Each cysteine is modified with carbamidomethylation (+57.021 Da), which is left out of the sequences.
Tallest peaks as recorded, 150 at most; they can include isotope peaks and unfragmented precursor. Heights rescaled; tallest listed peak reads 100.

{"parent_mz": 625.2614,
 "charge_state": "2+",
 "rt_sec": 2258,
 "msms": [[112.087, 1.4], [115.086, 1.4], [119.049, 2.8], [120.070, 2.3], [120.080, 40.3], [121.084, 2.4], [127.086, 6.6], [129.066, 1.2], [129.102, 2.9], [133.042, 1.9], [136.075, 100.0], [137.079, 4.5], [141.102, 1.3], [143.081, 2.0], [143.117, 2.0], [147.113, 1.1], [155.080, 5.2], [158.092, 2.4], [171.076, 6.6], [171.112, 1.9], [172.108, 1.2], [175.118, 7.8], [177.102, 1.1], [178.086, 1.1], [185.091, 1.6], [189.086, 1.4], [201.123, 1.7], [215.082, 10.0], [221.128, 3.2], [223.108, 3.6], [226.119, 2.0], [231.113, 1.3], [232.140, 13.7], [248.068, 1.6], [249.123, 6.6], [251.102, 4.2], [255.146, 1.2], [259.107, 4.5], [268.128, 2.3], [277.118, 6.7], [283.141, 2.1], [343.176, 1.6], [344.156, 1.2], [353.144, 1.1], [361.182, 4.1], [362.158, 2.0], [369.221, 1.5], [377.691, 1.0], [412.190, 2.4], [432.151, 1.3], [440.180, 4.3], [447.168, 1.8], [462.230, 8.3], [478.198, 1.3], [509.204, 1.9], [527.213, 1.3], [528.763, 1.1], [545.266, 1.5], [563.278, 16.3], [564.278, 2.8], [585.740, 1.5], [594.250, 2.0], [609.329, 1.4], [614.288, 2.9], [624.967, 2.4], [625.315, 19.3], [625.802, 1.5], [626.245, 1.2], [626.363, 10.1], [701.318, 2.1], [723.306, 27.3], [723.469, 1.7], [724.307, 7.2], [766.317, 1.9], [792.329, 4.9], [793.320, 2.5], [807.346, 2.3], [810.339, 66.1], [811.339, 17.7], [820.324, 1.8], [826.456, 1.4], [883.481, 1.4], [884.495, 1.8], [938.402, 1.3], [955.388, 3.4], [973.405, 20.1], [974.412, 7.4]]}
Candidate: [Formyl]-TFYSCTTEGR (prob. 90%)
Mods: formylation on the N-terminus
Theoretical neutral mass: 1248.5081 Da
Share of listed intensity explained: 75%
Bonds covered: 8 of 9
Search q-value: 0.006
Source protein: Fibronectin (FN1, P02751)
Measured neutral mass: 1248.508 Da
Interpreted peaks:
- y1, 175.118
- y2, 232.140
- y3, 361.182
- y4, 462.230
- y5, 563.278
- y6, 723.306
- y6^2, 362.158
- y7, 810.339
- y8, 973.405
- b2, 277.118
- b3, 440.180
- b4, 527.213
- y1-17, 158.092
- y3-18, 343.176
- y3-17, 344.156
- y5-18, 545.266
- y7-18, 792.329
- y7-17, 793.320
- y8-18, 955.388
- y8-18^2, 478.198
- b2-18, 259.107
- b4-18, 509.204
- a2, 249.123
- a3, 412.190
- internal-YS-28, 223.108
- internal-SC, 248.068
- internal-YS, 251.102
- imm. R-17, 112.087
- imm. F, 120.080
- imm. C(cam), 133.042
- imm. Y, 136.075
- imm. F 13C, 121.084
- imm. Y 13C, 137.079
- y5 13C, 564.278
- y6 13C, 724.307
- y7 13C, 811.339
- y8 13C, 974.412

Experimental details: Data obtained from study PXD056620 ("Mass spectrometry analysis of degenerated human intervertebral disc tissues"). Origin (species): Homo sapiens. FFPE sections lysed in SDS/TEAB, sonicated, S-Trap trypsin digestion, R3 desalting; nanoLC (UltiMate 3000) on Q Exactive HF Orbitrap, DDA, label-free. Protein digestion was performed with trypsin. Run on Q Exactive HF, fragmented with HCD.